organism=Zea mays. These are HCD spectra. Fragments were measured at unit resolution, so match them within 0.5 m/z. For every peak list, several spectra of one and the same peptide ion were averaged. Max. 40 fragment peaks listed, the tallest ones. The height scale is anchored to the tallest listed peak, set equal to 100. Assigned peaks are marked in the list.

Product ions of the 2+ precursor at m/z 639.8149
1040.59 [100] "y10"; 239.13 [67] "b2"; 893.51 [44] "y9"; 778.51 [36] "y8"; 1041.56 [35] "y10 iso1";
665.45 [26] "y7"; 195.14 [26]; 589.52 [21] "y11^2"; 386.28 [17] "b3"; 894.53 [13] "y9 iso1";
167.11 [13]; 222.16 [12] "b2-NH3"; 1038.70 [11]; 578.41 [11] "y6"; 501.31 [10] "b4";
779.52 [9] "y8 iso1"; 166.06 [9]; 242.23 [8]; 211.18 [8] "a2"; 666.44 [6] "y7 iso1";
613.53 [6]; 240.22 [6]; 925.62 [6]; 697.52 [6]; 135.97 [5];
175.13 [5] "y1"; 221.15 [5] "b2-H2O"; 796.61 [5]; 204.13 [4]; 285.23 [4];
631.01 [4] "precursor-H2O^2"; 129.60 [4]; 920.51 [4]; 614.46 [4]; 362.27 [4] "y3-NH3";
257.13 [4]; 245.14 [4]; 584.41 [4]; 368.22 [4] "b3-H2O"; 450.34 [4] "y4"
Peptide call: THFDLSGAAFGR (very strong, 99%)
Modifications: none; Explained intensity: 77%; Bonds covered: 8 of 11